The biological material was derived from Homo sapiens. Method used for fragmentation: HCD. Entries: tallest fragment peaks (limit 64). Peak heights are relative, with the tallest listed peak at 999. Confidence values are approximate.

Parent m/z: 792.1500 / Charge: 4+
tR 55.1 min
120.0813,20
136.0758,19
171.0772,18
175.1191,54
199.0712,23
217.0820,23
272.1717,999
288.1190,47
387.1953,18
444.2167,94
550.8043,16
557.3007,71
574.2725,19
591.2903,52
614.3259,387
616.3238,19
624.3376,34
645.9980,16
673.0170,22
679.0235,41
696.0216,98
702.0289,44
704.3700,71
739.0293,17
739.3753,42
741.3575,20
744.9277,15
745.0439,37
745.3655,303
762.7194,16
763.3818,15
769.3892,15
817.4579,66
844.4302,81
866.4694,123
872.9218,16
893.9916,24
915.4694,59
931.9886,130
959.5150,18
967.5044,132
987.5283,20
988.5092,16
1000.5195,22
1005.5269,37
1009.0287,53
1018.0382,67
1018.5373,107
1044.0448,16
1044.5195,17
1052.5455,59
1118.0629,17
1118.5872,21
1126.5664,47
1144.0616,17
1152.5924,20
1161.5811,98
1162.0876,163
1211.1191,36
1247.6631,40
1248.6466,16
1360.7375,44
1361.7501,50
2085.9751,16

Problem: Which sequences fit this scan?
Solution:
1. PHENILLSTLEIKNEMATSEAVMGLGDPR 0.99

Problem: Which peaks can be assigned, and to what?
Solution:
ion	m/z
y1	175.1191
internal-SE-H2O	199.0712
internal-SE	217.0820
y2	272.1717
internal-SEA	288.1190
y3	387.1953
y4	444.2167
b10-H2O^2+	550.8043
y5	557.3007
b5-NH3	574.2725
b5	591.2903
y6	614.3259
b11^2+	624.3376
b18^3+	679.0235
b6	704.3700
b13^2+	744.9277
y7	745.3655
b7	817.4579
y8	844.4302
b15^2+	866.4694
y9	915.4694
b16^2+	931.9886
b17^2+	967.5044
b9-H2O	987.5283
b9-NH3	988.5092
b9	1005.5269
b18-H2O^2+	1009.0287
b18^2+	1018.0382
b18^2+ isotope	1018.5373
y10	1044.5195
b19-H2O^2+	1052.5455
b21-H2O^2+	1152.5924
b21^2+	1161.5811
b21^2+ isotope	1162.0876
b22^2+	1211.1191
b11	1247.6631
b12	1360.7375
b12 isotope	1361.7501

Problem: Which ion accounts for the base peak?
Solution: Ion y2 is the peak at m/z 272.1717: the last 2 residues (PR), charge 1+.